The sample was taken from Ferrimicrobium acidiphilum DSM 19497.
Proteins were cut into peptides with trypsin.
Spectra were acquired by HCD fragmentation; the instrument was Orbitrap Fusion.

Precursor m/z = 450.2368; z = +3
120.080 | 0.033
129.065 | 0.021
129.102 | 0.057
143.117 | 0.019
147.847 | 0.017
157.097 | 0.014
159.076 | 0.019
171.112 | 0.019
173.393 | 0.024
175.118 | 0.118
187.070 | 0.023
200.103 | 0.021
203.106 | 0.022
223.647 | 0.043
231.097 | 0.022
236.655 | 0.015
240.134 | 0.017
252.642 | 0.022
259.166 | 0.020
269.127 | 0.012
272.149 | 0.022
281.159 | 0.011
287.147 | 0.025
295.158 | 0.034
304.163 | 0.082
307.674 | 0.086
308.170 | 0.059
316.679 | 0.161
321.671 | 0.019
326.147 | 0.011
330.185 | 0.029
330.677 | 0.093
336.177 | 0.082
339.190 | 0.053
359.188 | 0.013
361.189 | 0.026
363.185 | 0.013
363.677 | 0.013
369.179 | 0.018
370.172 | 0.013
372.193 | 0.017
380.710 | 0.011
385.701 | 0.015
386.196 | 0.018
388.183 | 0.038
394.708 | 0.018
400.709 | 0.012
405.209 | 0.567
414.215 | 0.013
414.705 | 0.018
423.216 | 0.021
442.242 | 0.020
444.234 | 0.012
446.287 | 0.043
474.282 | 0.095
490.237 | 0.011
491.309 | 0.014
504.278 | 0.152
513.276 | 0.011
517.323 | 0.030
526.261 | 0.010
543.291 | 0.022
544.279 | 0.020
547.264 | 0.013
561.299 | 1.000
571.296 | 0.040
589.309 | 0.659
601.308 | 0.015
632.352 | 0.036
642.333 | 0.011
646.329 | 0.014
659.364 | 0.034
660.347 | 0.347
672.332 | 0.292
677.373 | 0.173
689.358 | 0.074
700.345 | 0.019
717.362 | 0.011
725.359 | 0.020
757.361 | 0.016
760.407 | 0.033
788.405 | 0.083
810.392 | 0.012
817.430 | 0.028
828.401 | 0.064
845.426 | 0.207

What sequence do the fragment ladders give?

Precursor neutral mass is 1347.689 Da (m/z 450.2368, charge state 3+).

y ions read from the C-terminal end; the starting point is water plus a proton (19.018):
y1 175.118: +156.100 = R
y2 304.163: +129.045 = E
y3 405.209: +101.046 = T
y4 504.278: +99.069 = V
y5 561.299: +57.021 = G
y6 689.358: +128.059 = Q
Subtract the last y ion from the whole peptide (MH+): 659.34 = a gap that this step does not resolve

With a proton (1.007) as the starting point, the b ladder from the N-terminus reads:
b? 474.282: +473.275 = a gap that this step does not resolve
b? 589.309: +115.027 = D
b? 660.347: +71.038 = A
b? 788.405: +128.058 = Q
b? 845.426: +57.021 = G

Putting the steps together: <473.275>DAQGVTER. This is not a full sequence.

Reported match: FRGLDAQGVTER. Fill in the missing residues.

473.275 = FRGL (calculated 473.275)
Its calculated mass is 1347.690 Da, and the precursor gives 1347.689.

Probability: 0.99
Fragment annotation: 120.08 [Imm-F], 129.10 [GV-CO internal], 143.12 [GL-CO internal], 157.10 [GV internal], 159.08 [DA-CO internal], 171.11 [GL internal], 175.12 [y1], 187.07 [DA internal], 200.10 [AQ internal], 203.11 [y3(2+)], 231.10 [TE internal], 252.64 [y4(2+)], 272.15 [y5-H2O(2+)], 287.15 [b2-NH3], 295.16 [b5(2+)], 304.16 [y2], 321.67 [b6-H2O(2+)], 330.68 [b6(2+)], 336.18 [y6-H2O(2+)], 385.70 [b7-H2O(2+)], 386.20 [b7-NH3(2+)], 388.18 [y3-NH3], 394.71 [b7(2+)], 405.21 [y3], 414.22 [b8-H2O(2+)], 414.71 [b8-NH3(2+)], 423.22 [b8(2+)], 442.24 [RGLD internal], 444.23 [p-H2O(3+)], 446.29 [a4], 474.28 [b4], 504.28 [y4], 543.29 [y5-H2O], 561.30 [y5], 571.30 [b5-H2O], 589.31 [b5], 632.35 [a6], 642.33 [b6-H2O], 660.35 [b6], 672.33 [y6-NH3], 689.36 [y6], 760.41 [a7], 788.41 [b7], 817.43 [a8], 828.40 [b8-NH3], 845.43 [b8]